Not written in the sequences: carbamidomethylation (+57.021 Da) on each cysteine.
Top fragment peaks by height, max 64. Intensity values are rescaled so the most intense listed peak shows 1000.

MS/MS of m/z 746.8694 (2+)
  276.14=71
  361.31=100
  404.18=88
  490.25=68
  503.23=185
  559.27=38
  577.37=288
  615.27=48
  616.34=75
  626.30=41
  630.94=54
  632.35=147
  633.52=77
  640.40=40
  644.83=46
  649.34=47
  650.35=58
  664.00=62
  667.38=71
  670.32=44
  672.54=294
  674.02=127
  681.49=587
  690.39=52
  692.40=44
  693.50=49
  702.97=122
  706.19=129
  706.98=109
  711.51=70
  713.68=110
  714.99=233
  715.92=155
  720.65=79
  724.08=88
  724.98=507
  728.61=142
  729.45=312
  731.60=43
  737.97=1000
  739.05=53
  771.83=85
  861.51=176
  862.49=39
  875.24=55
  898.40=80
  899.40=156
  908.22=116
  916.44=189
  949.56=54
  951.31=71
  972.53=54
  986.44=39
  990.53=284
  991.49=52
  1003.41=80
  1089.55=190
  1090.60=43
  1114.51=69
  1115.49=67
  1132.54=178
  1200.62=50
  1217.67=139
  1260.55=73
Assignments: 361.31 -> y3, 490.25 -> y4, 577.37 -> y5, 690.39 -> y6, 861.51 -> y8, 990.53 -> y9, 1089.55 -> y10, 1217.67 -> y11, 276.14 -> b2, 404.18 -> b3, 503.23 -> b4, 632.35 -> b5, 916.44 -> b8, 1003.41 -> b9, 1132.54 -> b10, 1260.55 -> b11, 681.49 -> b12 2+, 559.27 -> y5-H2O, 972.53 -> y9-H2O, 1200.62 -> y11-NH3, 615.27 -> b5-NH3, 898.40 -> b8-H2O, 899.40 -> b8-NH3, 986.44 -> b9-NH3, 1114.51 -> b10-H2O, 729.45 -> y7-H2O or b6-NH3, 737.97 -> p-H2O 2+, 633.52 -> b5 isotope, 862.49 -> y8 isotope, 991.49 -> y9 isotope, 1090.60 -> y10 isotope
Best candidate: M[+15.9949]QQVENGLSEKTL
How sure: high, 99%
Precursor error: +0.2 ppm; Bonds covered: 10 of 12; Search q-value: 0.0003; Measured neutral mass: 1491.724 Da; Cleavage: one end was not made by the enzyme; Residues whose order the peaks leave open: M1-Q2, N6-G7

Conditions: Organism(s): Homo sapiens. Recorded for this sample: method: Orbitrap Fusion Lumos, chymotrypsin digest, CID. Protein cleavage by chymotrypsin. The technique used to fragment the peptides was CID. Fragments were measured at unit resolution, so match them within 0.5 m/z.